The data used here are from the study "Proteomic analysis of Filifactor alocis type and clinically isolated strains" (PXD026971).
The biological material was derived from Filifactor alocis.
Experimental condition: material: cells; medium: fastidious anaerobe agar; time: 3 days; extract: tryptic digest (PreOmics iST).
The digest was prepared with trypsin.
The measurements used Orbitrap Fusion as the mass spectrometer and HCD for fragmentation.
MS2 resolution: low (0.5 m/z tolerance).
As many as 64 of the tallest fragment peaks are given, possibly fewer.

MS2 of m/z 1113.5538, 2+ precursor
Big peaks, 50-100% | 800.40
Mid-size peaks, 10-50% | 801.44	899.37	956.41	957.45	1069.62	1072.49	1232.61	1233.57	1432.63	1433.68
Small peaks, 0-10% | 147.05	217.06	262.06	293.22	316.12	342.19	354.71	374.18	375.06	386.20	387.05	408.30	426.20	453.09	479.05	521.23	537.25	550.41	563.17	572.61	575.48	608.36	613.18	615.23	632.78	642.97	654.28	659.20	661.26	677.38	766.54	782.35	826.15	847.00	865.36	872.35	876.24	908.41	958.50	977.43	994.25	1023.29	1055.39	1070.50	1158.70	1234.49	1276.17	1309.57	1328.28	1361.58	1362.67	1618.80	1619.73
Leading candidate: SEVYEWAEYLGVPQSILDK 99%
Modified residues: none | Formula: C103H152N22O33 | Calculated monoisotopic mass: 2225.0892 Da | Explained intensity: 59% | Cleavages seen: 13 of 18 | Protein match: NH(3)-dependent NAD(+) synthetase (nadE, D6GQG6)
Assignments: 147.05: y1 | 262.06: y2 | 375.06: y3 | 800.40: y7 | 899.37: y8 | 956.41: y9 | 1069.62: y10 | 1232.61: y11 | 1361.58: y12 | 1432.63: y13 | 1618.80: y14 | 217.06: b2 | 316.12: b3 | 865.36: b7 | 994.25: b8 | 782.35: y7-H2O | 1309.57: b11-H2O | 801.44: y7 iso1 | 957.45: y9 iso1 | 1070.50: y10 iso1 | 1362.67: y12 iso1 | 1619.73: y14 iso1